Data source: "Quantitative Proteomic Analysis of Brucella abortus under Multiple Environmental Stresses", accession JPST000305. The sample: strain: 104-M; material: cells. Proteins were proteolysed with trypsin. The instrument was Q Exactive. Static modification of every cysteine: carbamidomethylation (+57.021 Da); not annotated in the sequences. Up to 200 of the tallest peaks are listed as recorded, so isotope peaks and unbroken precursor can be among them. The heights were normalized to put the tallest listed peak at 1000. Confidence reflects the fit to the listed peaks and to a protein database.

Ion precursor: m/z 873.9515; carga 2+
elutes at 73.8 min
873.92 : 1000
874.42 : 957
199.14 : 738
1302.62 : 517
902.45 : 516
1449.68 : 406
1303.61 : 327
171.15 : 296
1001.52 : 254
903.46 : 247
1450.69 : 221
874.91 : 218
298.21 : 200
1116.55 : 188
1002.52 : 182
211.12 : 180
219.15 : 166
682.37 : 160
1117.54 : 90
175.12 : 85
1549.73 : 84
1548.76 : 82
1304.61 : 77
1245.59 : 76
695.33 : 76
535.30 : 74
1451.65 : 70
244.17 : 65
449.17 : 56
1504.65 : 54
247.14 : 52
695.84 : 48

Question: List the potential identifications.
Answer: VVVFGEDVGYFGGVFR
Certainty: high
Could also be: none close

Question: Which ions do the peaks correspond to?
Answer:
171.15 → a2
175.12 → y1
199.14 → b2
219.15 → internal VF-CO
247.14 → internal VF
298.21 → b3
449.17 → internal FGED
535.30 → y5
682.37 → y6
902.45 → b9
903.46 → b9 iso1
1001.52 → y9
1002.52 → y9 iso1
1116.55 → y10
1245.59 → y11
1302.62 → y12
1303.61 → y12 iso1
1304.61 → y12 iso2
1449.68 → y13
1450.69 → y13 iso1
1548.76 → y14

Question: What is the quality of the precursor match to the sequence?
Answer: The calculated m/z equals 873.9461; accordingly, the error equals +6.1 ppm.

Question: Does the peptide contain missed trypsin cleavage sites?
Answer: The peptide contains none.

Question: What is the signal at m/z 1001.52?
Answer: The peak at m/z 1001.52 is y9: the last 9 residues (VGYFGGVFR), charge 1+.